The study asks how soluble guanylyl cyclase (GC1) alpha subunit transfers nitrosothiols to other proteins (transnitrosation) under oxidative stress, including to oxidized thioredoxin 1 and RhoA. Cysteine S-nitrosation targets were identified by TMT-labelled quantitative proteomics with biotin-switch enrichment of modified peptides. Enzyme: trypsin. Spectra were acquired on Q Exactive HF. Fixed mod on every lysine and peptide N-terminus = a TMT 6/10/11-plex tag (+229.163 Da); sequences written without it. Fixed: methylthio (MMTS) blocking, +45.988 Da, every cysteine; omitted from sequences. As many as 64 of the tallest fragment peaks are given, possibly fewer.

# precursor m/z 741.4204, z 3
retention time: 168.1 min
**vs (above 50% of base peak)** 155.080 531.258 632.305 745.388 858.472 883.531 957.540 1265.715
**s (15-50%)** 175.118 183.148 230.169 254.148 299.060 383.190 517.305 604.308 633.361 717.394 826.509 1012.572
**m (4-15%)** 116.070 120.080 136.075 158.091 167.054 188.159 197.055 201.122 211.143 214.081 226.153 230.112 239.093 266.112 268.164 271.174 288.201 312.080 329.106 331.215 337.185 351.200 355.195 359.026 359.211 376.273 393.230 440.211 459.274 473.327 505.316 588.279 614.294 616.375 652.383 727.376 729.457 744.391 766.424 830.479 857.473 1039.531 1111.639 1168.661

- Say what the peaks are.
  175.118: y(1) +R | 288.201: y(2) +I | 517.305: y(4) +TQ | 616.375: y(5) +V | 729.457: y(6) +I | 826.509: y(7) +P | 883.531: y(8) +G | 1012.572: y(9) +E | 1111.639: y(10) +V | 1168.661: y(11) +G | 1265.715: y(12) +P | 633.361: y(12)++ | 359.211: b(1) +E | 531.258: b(3) +GD | 632.305: b(4) +T | 745.388: b(5) +I | 858.472: b(6) +I | 957.540: b(7) +V | 158.091: y(1)-NH3 | 271.174: y(2)-NH3 | 614.294: b(4)-H2O | 727.376: b(5)-H2O | 331.215: a(1) | 604.308: a(4) | 717.394: a(5) | 830.479: a(6) | 155.080: int PG | 183.148: int PI-CO | 201.122: int VT | 211.143: int PI | 230.112: int TQ | 254.148: int VPG | 268.164: int GPI | 383.190: int PGVE | 440.211: int PGVEG | 230.169: cleaved tag

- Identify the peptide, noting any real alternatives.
  EGDTIIVPGVEGPIVTQIR, 99%

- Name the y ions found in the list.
  y1, y2, y4, y5, y6, y7, y8, y9, y10, y11 and y12.